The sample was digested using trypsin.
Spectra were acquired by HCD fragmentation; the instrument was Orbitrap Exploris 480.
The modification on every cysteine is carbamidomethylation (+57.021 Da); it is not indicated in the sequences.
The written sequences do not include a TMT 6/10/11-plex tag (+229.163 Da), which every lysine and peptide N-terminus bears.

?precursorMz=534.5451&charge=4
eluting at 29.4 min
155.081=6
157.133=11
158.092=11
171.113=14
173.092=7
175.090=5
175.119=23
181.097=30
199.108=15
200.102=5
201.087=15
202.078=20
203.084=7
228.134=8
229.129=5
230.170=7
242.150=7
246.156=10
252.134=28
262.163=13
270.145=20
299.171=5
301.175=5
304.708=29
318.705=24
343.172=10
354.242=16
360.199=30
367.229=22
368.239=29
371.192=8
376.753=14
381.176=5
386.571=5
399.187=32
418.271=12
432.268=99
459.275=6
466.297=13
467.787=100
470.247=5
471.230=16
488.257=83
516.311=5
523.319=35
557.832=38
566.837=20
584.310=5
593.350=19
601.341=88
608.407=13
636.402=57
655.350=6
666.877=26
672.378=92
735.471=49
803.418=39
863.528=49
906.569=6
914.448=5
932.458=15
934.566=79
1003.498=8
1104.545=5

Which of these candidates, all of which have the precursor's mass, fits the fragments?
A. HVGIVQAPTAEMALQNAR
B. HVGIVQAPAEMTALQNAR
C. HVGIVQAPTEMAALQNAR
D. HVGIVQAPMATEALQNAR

A, i.e. HVGIVQAPTAEMALQNAR.

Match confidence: 99%
Peaks accounted for:
155.081: internal-TA-H2O
158.092: y1-NH3
171.113: internal-GI
173.092: internal-TA
175.090: internal-MA-CO
175.119: y1
181.097: internal-PT-H2O
199.108: internal-PT
200.102: internal-QA
201.087: internal-AE
203.084: internal-MA
228.134: internal-VQ
229.129: y2-NH3
230.170: whole tag
242.150: internal-LQ
246.156: y2
252.134: internal-APT-H2O
262.163: b3^2
270.145: internal-APT
299.171: internal-VQA
301.175: y5^2
318.705: b4^2
343.172: y3-NH3
360.199: y3
367.229: b1
368.239: b5^2
399.187: internal-PTAE
432.268: b6^2
459.275: b7-NH3^2
466.297: b2
467.787: b7^2
470.247: y4-H2O
471.230: y4-NH3
488.257: y4
516.311: b8^2
523.319: b3
557.832: b9-H2O^2
566.837: b9^2
584.310: y5-NH3
593.350: b10-H2O^2
601.341: y5
608.407: a4
636.402: b4
655.350: y6-NH3
666.877: b11^2
672.378: y6
735.471: b5
803.418: y7
863.528: b6
906.569: a7
914.448: y8-H2O
932.458: y8
934.566: b7
1003.498: y9
1104.545: y10